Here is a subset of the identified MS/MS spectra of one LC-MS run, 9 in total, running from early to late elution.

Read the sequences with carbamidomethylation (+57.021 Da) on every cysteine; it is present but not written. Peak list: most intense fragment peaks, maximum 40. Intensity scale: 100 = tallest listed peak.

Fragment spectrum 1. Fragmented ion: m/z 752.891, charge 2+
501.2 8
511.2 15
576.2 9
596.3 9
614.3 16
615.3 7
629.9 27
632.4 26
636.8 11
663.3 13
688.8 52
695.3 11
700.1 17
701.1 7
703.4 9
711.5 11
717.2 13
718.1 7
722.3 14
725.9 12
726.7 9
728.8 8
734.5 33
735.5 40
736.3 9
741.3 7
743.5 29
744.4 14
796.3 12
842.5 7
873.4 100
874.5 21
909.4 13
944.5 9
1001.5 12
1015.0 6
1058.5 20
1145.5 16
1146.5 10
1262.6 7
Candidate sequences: {"FVLSGGAPLSGDTQR": "high"}
Formula: C65H105N19O22
Theoretical neutral mass: 1503.7682 Da
Bonds covered: 8 of 14
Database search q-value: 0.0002
Interpreted peaks:
501.2: y4-H2O or y10++
576.2: y5
614.3: b7-H2O
629.9: y13++
632.4: b7
663.3: y6
842.5: b9
873.4: y8
874.5: y8 iso1
944.5: y9
1001.5: y10
1058.5: y11
1145.5: y12
1146.5: y12 iso1

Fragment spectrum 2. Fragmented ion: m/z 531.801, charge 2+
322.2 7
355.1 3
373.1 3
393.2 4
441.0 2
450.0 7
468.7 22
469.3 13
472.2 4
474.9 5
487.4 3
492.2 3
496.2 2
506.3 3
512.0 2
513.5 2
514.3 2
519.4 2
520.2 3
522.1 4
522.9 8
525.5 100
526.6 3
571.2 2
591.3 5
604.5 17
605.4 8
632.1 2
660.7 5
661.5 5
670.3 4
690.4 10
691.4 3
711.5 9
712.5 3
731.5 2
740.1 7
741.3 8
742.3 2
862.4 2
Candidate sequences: {"DASVVVVAFR": "high"}
Formula: C48H79N13O14
Theoretical neutral mass: 1061.5869 Da
Bonds covered: 5 of 9
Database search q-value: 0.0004
Interpreted peaks:
322.2: y2
355.1: b4-H2O
373.1: b4
393.2: y3
472.2: b5
492.2: y4
522.9: parent-H2O++
571.2: b6
591.3: y5
670.3: b7
690.4: y6
691.4: y6 iso1

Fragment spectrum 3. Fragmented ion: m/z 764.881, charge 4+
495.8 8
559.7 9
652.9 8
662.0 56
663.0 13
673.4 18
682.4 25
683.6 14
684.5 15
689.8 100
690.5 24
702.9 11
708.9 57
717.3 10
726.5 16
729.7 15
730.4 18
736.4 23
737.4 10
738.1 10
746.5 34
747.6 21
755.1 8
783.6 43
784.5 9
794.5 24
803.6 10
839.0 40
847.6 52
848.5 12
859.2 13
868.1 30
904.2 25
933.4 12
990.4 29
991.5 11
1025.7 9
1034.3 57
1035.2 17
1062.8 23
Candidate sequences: {"MHLSATEYGPYLQNEPSPLHTTTIVEK": "fairly high"}
Formula: C136H210N34O44S
Theoretical neutral mass: 3055.4961 Da
Bonds covered: 8 of 26
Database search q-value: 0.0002
Interpreted peaks:
495.8: b9++
662.0: y12++
682.4: b12++
689.8: y18+++
690.5: y6
708.9: y19+++
726.5: y13++
746.5: b13++
783.6: y14++
803.6: b14++
847.6: y15++
868.1: b15++
904.2: y16++
933.4: b8
990.4: b9
991.5: b9 iso1
1034.3: y18++
1062.8: y19++

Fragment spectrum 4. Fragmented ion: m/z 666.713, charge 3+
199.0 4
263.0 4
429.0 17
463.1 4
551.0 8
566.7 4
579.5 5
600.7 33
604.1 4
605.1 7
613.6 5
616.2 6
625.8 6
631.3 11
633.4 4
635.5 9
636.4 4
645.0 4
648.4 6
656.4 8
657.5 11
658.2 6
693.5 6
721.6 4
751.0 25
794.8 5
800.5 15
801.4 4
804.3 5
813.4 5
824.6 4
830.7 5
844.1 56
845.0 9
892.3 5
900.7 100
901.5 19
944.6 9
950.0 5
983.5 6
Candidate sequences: {"VVISVDDGIRPGTTLSGLAK": "high"}
Formula: C87H152N24O29
Theoretical neutral mass: 1997.1157 Da
Bonds covered: 9 of 19
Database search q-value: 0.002
Interpreted peaks:
199.0: b2
551.0: y11++
600.7: y18+++
605.1: b12++
693.5: y14++
751.0: y15++
800.5: y16++
844.1: y17++
900.7: y18++
944.6: y10
950.0: y19++

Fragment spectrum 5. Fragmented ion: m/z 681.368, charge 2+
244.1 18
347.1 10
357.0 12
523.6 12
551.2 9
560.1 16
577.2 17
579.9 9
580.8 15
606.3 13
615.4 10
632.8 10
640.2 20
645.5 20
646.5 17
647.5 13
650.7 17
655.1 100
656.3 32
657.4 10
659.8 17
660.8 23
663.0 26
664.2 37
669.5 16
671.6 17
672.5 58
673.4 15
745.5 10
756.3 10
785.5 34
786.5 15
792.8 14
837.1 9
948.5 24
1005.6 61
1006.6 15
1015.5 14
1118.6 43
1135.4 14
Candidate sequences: {"DQLGYEPIVSLK": "high"}
Formula: C62H100N14O20
Theoretical neutral mass: 1360.7238 Da
Bonds covered: 5 of 11
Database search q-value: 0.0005
Interpreted peaks:
244.1: b2
347.1: y3
357.0: b3
560.1: y10++ or b5-NH3
577.2: b5
672.5: parent-H2O++
785.5: y7
786.5: y7 iso1
948.5: y8
1005.6: y9
1006.6: y9 iso1
1015.5: b9
1118.6: y10

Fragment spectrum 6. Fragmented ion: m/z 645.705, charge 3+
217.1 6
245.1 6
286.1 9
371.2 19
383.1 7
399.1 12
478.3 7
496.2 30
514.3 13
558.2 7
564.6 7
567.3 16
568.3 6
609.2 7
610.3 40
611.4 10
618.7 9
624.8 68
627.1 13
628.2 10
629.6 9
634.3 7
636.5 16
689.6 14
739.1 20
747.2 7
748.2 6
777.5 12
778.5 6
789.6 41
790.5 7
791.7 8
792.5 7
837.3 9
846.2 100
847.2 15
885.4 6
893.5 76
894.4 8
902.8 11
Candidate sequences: {"MLLTVDEDLKPLPVPVR": "high"}
Formula: C88H151N21O25S
Theoretical neutral mass: 1934.0911 Da
Bonds covered: 8 of 16
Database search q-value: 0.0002
Interpreted peaks:
217.1: a2
245.1: b2
371.2: y3
558.2: b5
564.6: y15+++
567.3: y5
568.3: y5 iso1
689.6: y12++
739.1: y13++
777.5: y7
778.5: y7 iso1
789.6: y14++
846.2: y15++
893.5: y16-H2O++
902.8: y16++

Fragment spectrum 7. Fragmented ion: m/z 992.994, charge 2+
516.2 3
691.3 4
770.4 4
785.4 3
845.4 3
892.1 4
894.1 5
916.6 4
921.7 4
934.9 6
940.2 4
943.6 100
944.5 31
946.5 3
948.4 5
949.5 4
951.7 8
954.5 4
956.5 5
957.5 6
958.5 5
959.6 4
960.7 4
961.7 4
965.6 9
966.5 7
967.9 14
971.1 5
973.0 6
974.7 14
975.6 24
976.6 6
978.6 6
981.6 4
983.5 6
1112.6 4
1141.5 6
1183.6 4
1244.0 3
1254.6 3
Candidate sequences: {"AMQDPEIQNILTDPIMR": "fairly high"}
Formula: C84H141N23O28S2
Theoretical neutral mass: 1983.9758 Da
Bonds covered: 4 of 16
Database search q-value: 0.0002
Interpreted peaks:
516.2: y4
785.4: b7
845.4: y7
892.1: y15++
1112.6: a10
1183.6: y10-NH3

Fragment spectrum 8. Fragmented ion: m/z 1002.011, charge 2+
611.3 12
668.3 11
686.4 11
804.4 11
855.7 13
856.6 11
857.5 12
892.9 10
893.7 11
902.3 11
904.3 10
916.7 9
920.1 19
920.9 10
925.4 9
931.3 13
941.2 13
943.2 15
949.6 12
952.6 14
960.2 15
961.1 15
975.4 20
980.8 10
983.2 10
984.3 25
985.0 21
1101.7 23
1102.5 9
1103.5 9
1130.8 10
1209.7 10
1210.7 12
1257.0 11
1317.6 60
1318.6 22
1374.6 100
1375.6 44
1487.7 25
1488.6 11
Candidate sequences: {"TVMAILGPADMVDDVTGGLK": "fairly high"}
Formula: C86H147N21O29S2
Theoretical neutral mass: 2002.0115 Da
Bonds covered: 4 of 19
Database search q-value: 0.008
Interpreted peaks:
611.3: b6-H2O or y12++
668.3: b7-H2O
686.4: b7
804.4: y8
1317.6: y13
1318.6: y13 iso1
1374.6: y14
1375.6: y14 iso1
1487.7: y15
1488.6: y15 iso1

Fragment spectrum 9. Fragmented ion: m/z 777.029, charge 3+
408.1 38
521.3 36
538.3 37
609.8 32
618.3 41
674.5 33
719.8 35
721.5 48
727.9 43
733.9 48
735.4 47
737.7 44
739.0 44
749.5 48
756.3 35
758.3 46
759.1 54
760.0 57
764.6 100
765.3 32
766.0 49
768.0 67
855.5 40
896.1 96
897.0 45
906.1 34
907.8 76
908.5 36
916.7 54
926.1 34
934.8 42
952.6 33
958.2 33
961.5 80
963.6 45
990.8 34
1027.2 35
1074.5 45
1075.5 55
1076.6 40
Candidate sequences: {"FGEWDVNDPASADGFTVIFNK": "fairly high"}
Formula: C107H149N25O34
Theoretical neutral mass: 2328.0699 Da
Bonds covered: 5 of 20
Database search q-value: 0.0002
Interpreted peaks:
408.1: y3
521.3: y4
609.8: b11++
721.5: y6
855.5: b16++
961.5: b18++

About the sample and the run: The proteins had been digested by trypsin. Fragment ions were generated by CID. Fragment m/z values are accurate only to about 0.5.